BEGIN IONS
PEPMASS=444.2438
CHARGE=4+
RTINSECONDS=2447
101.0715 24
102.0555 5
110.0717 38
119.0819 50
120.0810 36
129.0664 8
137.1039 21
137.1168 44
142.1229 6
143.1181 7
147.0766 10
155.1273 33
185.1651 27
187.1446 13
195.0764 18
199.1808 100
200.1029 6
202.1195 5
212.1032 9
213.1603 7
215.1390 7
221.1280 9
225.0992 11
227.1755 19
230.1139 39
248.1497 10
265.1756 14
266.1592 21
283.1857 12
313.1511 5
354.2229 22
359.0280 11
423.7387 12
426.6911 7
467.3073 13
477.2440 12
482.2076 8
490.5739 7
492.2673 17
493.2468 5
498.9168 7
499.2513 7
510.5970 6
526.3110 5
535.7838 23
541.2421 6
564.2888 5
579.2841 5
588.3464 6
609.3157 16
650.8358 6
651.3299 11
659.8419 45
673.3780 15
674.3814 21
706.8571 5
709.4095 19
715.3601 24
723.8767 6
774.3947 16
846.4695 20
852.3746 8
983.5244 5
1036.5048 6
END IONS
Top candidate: LITQTFSHHNQLAQK[+8.0142] [0.99]
Modified residues: a heavy SILAC label on K15
Formula: C72[13C]6H124N22[15N]2O23
Mass error: +2.7 ppm
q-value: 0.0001
Marked peaks:
155.1273 y1 +K[+8.0142]
283.1857 y2 +Q
354.2229 y3 +A
467.3073 y4 +L
709.4095 y6 +NQ
846.4695 y7 +H
423.7387 y7 2+
983.5244 y8 +H
492.2673 y8 2+
535.7838 y9 2+ +S
609.3157 y10 2+ +F
659.8419 y11 2+ +T
723.8767 y12 2+ +Q
774.3947 y13 2+ +T
227.1755 b2 +LI
137.1168 y1-H2O
265.1756 y2-H2O
266.1592 y2-NH3
650.8358 y11-H2O 2+
651.3299 y11-NH3 2+
715.3601 y12-NH3 2+
199.1808 a2
187.1446 internal IT-CO
200.1029 internal AQ
202.1195 internal TQ-CO
212.1032 internal TQ-H2O
215.1390 internal IT
225.0992 internal SH
230.1139 internal TQ
101.0715 imm(Q)
110.0717 imm(H)
120.0810 imm(F)

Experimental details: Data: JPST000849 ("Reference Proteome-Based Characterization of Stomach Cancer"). This one is from Homo sapiens. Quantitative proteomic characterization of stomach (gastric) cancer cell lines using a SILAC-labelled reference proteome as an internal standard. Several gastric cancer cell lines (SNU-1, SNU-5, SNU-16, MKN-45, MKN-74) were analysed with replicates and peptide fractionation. Conditions of this sample: strain: SNU-1; material: cells; health: stomach cancer; fraction: fraction 7. Protein digestion was performed with trypsin. Peptides were fragmented with HCD and the spectra were recorded on Q Exactive.